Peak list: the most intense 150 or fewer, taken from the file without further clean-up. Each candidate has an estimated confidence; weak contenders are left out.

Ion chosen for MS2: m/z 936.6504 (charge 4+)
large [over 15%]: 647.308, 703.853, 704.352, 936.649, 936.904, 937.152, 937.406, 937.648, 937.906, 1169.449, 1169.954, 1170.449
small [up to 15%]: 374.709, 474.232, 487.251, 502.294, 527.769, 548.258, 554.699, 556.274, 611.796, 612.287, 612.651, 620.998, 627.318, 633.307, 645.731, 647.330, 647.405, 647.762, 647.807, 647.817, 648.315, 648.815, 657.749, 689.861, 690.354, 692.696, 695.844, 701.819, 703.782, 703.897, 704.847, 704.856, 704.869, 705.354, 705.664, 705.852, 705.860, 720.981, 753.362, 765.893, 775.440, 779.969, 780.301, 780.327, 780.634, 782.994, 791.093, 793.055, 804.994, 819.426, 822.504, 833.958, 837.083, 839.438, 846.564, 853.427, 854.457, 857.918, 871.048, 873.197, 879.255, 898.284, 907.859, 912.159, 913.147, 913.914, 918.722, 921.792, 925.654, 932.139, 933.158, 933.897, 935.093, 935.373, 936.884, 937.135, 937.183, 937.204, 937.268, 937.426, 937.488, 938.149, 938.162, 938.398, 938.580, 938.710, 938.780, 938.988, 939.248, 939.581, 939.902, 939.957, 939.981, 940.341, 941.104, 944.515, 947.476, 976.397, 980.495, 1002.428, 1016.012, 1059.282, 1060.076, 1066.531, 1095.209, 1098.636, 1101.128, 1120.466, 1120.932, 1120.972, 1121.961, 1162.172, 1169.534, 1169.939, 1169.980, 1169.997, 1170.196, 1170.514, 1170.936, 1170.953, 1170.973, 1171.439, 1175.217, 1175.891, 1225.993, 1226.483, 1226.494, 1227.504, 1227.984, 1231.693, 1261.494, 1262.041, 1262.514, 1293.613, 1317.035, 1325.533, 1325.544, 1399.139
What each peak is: 548.258 [b5-H2O], 611.796 [b11++], 647.308 [b12++], 703.853 [b13++], 704.352 [b13++ isotope], 704.856 [b13++ 2nd isotope], 779.969 [y20+++], 819.426 [b8], 912.159 [p-H3PO4++++], 932.139 [p-H2O++++], 936.649 [p++++], 936.904 [p++++ isotope], 937.152 [p++++ 2nd isotope], 947.476 [b9], 1120.466 [y20-H3PO4++], 1120.932 [y19++], 1120.972 [y20-H3PO4++ isotope], 1169.449 [y20++], 1169.954 [y20++ isotope], 1225.993 [y21++], 1226.494 [y21++ isotope], 1261.494 [y22++], 1293.613 [b12], 1317.035 [y23-NH3++], 1325.533 [y23++]
Top candidate: M(ox)LPHAPGVQM(ox)QAIPEDAIPEES(ph)GDEDEDDPDKR [weak]

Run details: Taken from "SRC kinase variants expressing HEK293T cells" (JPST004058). The sample is from Homo sapiens. Digest: trypsin.